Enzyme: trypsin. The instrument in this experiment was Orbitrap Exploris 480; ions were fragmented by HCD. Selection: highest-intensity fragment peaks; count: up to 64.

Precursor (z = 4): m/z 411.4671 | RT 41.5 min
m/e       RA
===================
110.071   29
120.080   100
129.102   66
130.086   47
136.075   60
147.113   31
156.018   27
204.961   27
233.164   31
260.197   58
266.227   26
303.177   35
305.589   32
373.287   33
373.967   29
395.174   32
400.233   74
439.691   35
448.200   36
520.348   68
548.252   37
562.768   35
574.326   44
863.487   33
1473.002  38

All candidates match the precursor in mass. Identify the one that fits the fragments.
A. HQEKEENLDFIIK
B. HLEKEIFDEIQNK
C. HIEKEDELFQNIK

The answer is A, HQEKEENLDFIIK.

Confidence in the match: 99%
Peak annotations: 120.08 is Imm-F | 520.35 is y4 | 129.10 is y1-H2O | 260.20 is y2 | 130.09 is y1-NH3 | 448.20 is b7++ | 439.69 is b7-NH3++ | 373.29 is y3 | 395.17 is b3 | 147.11 is y1 | 110.07 is Imm-H